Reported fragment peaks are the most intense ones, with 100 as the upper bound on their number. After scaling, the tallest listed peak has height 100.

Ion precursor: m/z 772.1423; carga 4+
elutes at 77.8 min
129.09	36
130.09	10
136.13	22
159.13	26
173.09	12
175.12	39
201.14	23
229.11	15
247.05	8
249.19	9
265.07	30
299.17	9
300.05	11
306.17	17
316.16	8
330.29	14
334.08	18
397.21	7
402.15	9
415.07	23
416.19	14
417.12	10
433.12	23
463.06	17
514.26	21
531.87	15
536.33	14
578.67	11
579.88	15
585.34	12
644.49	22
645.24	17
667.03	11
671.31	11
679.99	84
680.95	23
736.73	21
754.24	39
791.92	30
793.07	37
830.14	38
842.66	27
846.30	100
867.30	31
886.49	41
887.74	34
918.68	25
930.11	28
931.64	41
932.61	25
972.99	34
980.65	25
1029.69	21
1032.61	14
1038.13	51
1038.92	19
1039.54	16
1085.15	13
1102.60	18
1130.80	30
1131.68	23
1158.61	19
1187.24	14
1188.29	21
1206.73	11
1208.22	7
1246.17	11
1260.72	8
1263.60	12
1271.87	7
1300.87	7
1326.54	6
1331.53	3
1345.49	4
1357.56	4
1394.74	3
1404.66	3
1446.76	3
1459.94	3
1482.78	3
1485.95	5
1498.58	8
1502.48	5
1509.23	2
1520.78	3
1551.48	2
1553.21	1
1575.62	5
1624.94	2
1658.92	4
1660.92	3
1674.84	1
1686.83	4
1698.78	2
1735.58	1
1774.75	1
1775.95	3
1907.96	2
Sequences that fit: {"EYGTVYLGKDTSGENIAESLVAEGLASRR": "99%"}
Modifications: none
Molecular formula: C132H213N37O48
Monoisotopic mass: 3084.5364 Da
Share of listed intensity explained: 43%
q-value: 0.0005
Annotation:
175.12 → y1
330.29 → y6^2+
536.33 → y10^2+
1158.61 → y11
579.88 → y11^2+
644.49 → y12^2+
679.99 → y13^2+
736.73 → y14^2+
793.07 → y15^2+
886.49 → y17^2+
930.11 → y18^2+
980.65 → y19^2+
1038.13 → y20^2+
1130.80 → y22^2+
754.24 → y22^3+
1187.24 → y23^2+
791.92 → y23^3+
846.30 → y24^3+
433.12 → b4-H2O
1482.78 → b14-H2O
265.07 → a2
136.13 → Y immonium

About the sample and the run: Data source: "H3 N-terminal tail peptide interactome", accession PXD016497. Sample organism: Xenopus laevis. The sample: material: egg extract; extract: biotinylated H3.3 N-terminal tail peptide pull-down, streptavidin beads. Peptides were generated by digestion with trypsin. MS2 spectra: HCD, acquired on Orbitrap Fusion. Fragment masses are of low resolution, good to about 0.5 m/z.